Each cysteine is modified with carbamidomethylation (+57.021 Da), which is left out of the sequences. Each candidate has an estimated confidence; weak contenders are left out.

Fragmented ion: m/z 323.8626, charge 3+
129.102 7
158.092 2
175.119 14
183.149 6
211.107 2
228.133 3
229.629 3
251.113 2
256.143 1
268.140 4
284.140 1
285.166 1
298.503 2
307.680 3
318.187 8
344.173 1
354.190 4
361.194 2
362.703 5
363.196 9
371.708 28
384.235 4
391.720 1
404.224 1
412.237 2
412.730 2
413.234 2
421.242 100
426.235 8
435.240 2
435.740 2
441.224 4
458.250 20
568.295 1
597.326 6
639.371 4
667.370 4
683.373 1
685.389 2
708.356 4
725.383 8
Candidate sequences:
1. KVQRPWR - 99%
Modifications: none
Share of listed intensity explained: 78%
Bond coverage: 6 of 6
Source protein: Propionyl-CoA carboxylase beta chain, mitochondrial (PCCB, P05166)
Protein's organism: Homo sapiens
Neutral mass: 968.566 Da
Stretches of unproven order: none
Fragment ions: {"175.119": "y1", "361.194": "y2", "458.250": "y3", "229.629": "y3^2+", "307.680": "y4^2+", "371.708": "y5^2+", "421.242": "y6^2+", "158.092": "y1-NH3", "344.173": "y2-NH3", "441.224": "y3-NH3", "597.326": "y4-NH3", "725.383": "y5-NH3", "363.196": "y5-NH3^2+", "412.730": "y6-NH3^2+", "318.187": "p-NH3^3+", "228.133": "VQ internal", "256.143": "PW-CO internal", "284.140": "PW internal", "285.166": "QR internal", "384.235": "VQR internal", "568.295": "QRPW internal"}

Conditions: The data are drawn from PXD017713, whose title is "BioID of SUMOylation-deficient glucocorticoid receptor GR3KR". This one is from Homo sapiens. Recorded for this sample: strain: Flp-In 293 T-REx; material: cells; genotype: BirA*-GR3KR SUMOylation-deficient glucocorticoid receptor (K277,293,703R), tetracycline-inducible; treatment: vehicle (ethanol); time: 6 h; extract: Strep-Tactin biotin pull-down. Proteins were digested with trypsin. MS instrument: LTQ Orbitrap Elite | fragmentation: HCD.